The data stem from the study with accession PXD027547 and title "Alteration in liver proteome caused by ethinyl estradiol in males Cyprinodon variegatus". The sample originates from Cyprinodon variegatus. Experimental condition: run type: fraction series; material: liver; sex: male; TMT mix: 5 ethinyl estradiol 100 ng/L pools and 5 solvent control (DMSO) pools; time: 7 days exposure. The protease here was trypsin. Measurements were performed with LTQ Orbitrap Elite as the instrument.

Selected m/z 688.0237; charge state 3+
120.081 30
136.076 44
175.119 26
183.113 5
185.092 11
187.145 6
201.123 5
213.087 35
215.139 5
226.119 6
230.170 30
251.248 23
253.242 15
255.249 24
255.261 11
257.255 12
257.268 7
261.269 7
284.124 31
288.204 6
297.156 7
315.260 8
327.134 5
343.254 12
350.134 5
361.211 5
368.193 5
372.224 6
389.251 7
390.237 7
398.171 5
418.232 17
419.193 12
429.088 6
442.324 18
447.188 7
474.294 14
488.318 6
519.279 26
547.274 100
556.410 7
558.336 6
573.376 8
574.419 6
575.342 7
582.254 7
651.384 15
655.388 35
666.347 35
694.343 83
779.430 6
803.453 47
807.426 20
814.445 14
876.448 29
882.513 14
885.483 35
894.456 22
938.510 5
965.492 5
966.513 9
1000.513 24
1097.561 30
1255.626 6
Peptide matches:
#1 [TMT6plex]-GMEFLSAPDAYYVTLR (prob. 99%)
Monoisotopic mass: 2061.0444 Da
Precursor mass error: +2.4 ppm
Bond coverage: 14 of 15
Fragment matches: b3 547.274, b4 694.343, Imm-Y 136.076, y7 885.483, int. PD 213.087, a4 666.347, int. APD 284.124, whole tag 230.170, y9 1097.561, Imm-F 120.081, b6-H2O 876.448, y1 175.119, a3 519.279, y8 1000.513, b6 894.456, b5 807.426, b2 418.232, y5 651.384, y6 814.445, int. PD-CO 185.092, a2 390.237, y3 389.251, int. PDAY 447.188, a5 779.430, y2 288.204, y11 1255.626, int. TL-CO 187.145, y4 488.318, y3-NH3 372.224, int. TL 215.139, int. YY 327.134, int. AYY 398.171, int. DAY 350.134, int. LS 201.123, int. LS-H2O 183.113, b7 965.492